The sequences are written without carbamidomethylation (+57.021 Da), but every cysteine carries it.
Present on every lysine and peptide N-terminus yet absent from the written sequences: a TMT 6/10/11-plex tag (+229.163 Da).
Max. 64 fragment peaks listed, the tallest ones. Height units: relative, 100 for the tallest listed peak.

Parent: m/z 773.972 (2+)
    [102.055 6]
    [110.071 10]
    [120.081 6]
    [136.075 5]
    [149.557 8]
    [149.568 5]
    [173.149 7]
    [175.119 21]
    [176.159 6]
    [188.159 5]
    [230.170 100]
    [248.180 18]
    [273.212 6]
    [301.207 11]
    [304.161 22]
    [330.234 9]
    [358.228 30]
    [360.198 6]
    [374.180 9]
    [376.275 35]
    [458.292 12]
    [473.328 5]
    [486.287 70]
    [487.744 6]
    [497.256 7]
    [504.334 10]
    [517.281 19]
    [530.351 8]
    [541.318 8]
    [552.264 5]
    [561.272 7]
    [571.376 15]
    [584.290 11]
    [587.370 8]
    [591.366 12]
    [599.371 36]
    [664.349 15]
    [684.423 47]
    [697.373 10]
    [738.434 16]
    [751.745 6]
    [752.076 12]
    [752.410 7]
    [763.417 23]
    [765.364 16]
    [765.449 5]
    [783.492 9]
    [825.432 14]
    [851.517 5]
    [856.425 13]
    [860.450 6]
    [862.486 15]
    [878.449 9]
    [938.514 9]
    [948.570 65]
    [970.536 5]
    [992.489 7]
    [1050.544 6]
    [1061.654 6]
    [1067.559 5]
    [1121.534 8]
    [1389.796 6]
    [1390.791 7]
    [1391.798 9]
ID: QQIPIFSQK
Match confidence: confident, 99%
Calculated monoisotopic mass: 1545.9285 Da | Cleavages seen: 8 of 8 | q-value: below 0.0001 | Order not fixed by the main ion series: none
Matched peaks: imm(F) at 120.081, tag ion at 230.170, a1+ at 330.234, b1+ at 358.228, y1+ at 376.275, a2+ at 458.292, b2+ at 486.287, y2+ at 504.334, a3+ at 571.376, y3+ at 591.366, b3+ at 599.371, y4+ at 738.434, y5+ at 851.517, y6+ at 948.570, y7+ at 1061.654
Probable second peptide in the scan: ATDFVVPGPGK (2+, m/z 773.45): b3+ at 517.281, y3+ at 530.351, y4+ at 587.370, b4+ at 664.349, y5+ at 684.423, b5+ at 763.417, y6+ at 783.492, b6+ at 862.486

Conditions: Derived from Sus scrofa domesticus. Sample details: strain: Large White; material: myocardial tissue. Proteins were subjected to digestion with trypsin. For these measurements the instrument was Orbitrap Fusion and fragmentation was done by HCD.